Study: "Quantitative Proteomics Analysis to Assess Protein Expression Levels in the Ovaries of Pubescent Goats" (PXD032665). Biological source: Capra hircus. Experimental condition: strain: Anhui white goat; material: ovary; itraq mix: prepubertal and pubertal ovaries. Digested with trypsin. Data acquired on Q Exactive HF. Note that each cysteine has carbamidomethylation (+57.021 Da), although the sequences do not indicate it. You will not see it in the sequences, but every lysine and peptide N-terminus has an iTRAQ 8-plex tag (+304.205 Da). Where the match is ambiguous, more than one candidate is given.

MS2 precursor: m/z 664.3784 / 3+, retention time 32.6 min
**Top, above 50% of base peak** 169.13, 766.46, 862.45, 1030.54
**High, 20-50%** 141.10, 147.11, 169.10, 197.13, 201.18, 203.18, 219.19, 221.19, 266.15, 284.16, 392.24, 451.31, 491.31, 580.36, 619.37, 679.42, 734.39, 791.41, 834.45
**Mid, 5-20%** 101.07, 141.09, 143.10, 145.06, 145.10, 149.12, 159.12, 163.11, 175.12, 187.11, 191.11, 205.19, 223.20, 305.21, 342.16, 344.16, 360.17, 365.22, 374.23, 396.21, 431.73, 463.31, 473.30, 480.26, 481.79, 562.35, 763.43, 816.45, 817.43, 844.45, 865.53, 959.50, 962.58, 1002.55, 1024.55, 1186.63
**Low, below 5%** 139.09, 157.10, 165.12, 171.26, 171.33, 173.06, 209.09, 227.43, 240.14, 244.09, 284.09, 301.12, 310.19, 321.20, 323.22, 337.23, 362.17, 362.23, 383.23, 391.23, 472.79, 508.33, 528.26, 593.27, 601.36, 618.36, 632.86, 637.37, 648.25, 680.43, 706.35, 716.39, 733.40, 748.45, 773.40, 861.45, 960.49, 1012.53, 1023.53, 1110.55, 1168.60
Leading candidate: SVQNGAPAPVSVEK
Match probability: 99%
Modifications: only the fixed ones
Calculated monoisotopic mass: 1990.1309 Da
Precursor mass error: -8.8 ppm
Backbone bonds with an ion: 11 of 13
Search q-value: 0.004
Ions assigned:
451.31  y1
580.36  y2
679.42  y3
766.46  y4
865.53  y5
962.58  y6
481.79  y6^2
601.36  y9^2
392.24  b1
491.31  b2
619.37  b3
733.40  b4
562.35  y2-H2O
748.45  y4-H2O
472.79  y6-H2O^2
473.30  b2-H2O
716.39  b4-NH3
773.40  b5-NH3
844.45  b6-NH3
1012.53  b8-NH3
463.31  a2
266.15  internal PAP
284.16  internal PVS
383.23  internal PVSV
101.07  Imm-Q
305.21  tag ion